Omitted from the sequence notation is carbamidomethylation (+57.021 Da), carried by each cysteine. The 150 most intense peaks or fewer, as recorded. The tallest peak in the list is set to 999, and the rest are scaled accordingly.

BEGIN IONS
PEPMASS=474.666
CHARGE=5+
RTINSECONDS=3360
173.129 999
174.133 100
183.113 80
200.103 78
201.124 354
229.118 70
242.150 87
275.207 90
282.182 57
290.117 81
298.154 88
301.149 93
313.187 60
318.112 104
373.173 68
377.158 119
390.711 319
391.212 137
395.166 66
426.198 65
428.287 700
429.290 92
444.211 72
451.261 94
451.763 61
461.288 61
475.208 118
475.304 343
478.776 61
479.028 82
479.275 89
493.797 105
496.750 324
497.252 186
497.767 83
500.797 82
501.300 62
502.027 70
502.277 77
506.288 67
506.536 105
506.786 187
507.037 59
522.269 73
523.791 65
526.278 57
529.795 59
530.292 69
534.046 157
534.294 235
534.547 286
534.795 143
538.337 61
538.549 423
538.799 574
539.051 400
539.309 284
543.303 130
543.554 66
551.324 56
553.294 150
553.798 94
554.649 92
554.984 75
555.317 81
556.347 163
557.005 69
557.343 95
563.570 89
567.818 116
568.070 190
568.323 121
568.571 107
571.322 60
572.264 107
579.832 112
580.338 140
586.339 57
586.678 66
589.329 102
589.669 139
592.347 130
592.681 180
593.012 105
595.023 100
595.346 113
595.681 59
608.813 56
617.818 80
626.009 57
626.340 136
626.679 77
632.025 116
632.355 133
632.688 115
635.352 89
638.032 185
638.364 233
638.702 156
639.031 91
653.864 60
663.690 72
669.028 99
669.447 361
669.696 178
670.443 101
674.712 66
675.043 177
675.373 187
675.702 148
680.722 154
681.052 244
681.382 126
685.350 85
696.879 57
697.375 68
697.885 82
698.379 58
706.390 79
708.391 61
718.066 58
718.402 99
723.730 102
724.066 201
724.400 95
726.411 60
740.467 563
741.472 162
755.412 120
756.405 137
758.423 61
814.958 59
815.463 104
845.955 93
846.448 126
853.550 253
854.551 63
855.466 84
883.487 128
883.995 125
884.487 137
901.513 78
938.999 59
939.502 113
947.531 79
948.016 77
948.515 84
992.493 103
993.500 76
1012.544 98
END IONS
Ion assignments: 275.207 = y2+ | 461.288 = y3+ | 901.513 = y6+ | 451.261 = y6++ | 500.797 = y7++ | 551.324 = y8++ | 579.832 = y9++ | 696.879 = y11++ | 554.649 = y13+++ | 592.347 = y14+++ | 638.032 = y15+++ | 680.722 = y16+++ | 723.730 = y17+++ | 201.124 = b2+ | 580.338 = y4-H2O+ | 571.322 = y9-NH3++ | 947.531 = y15-H2O++ | 183.113 = b2-H2O+ | 846.448 = b7-H2O+ | 523.791 = b9-H2O++ | 173.129 = a2+ | 377.158 = internal-EQH-H2O | 395.166 = internal-EQH | 174.133 = a2+ 13C | 451.763 = y6++ 13C | 501.300 = y7++ 13C | 554.984 = y13+++ 13C | 555.317 = y13+++ 13C2 | 592.681 = y14+++ 13C | 593.012 = y14+++ 13C2 | 638.364 = y15+++ 13C | 638.702 = y15+++ 13C2 | 639.031 = y15+++ 13C3 | 681.052 = y16+++ 13C | 681.382 = y16+++ 13C2 | 697.375 = y11++ 13C | 724.066 = y17+++ 13C | 724.400 = y17+++ 13C2
Peptide call: TVEQHLRLSFGTVFRHWKK, probability 99%
Theoretical neutral mass: 2368.2917 Da
Explained intensity: 26%
Backbone bonds with an ion: 12 of 18

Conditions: Sample from Homo sapiens. Experimental condition: strain: U2OS; treatment: hydroxyurea; time: 24 h; extract: His10-SUMO-2 conjugate purification (denaturing). Protease for the digest: trypsin. Dissociation method: HCD.